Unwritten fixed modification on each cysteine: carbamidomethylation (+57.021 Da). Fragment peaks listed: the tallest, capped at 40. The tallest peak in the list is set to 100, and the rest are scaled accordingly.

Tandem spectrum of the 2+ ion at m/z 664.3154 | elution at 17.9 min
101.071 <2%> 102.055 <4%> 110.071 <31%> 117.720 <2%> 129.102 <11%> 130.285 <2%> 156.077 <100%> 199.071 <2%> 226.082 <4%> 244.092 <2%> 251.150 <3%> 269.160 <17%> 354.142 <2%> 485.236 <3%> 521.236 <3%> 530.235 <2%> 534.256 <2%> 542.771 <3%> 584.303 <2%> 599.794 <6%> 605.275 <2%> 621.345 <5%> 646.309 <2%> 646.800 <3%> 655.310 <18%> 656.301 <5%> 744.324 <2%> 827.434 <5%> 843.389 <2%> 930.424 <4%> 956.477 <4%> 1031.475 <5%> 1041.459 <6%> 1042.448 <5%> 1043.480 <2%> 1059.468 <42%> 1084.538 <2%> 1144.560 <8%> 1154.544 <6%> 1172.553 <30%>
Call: ENQESRVSEIH
Match confidence: firm, 99%
Calculated monoisotopic mass: 1326.6164 Da; Precursor error: -0.1 ppm; Explained intensity: 90%; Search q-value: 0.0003; From protein: Rho GTPase-activating protein 26 (ARHGAP26, Q9UNA1); Protein positions: 480-490; Taxon: Homo sapiens; Stretches of unproven order: S5-R6
Annotated peaks: 156.077 = y1, 1059.468 = b9, 110.071 = imm(H), 1172.553 = b10, 655.310 = precursor-H2O^2, 269.160 = y2, 1144.560 = a10, 1154.544 = b10-H2O, 1041.459 = b9-H2O, 599.794 = y10^2, 1031.475 = a9, 1042.448 = b9-NH3, 827.434 = y7, 226.082 = b2-H2O, 102.055 = a1, 930.424 = b8, 956.477 = y8, 542.771 = y9^2, 521.236 = b9-H2O^2, 251.150 = y2-H2O, 485.236 = y4, 1084.538 = y9, 101.071 = imm(Q), 244.092 = b2, 354.142 = b3-H2O, 534.256 = y9-NH3^2, 744.324 = b6, 843.389 = b7, 584.303 = y5, 530.235 = b9^2

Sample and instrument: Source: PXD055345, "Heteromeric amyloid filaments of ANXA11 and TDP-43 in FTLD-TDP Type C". In terms of species, the sample is from Homo sapiens. Peptides were generated by digestion with chymotrypsin. The instrument was Q Exactive Plus, and the fragmentation method was HCD.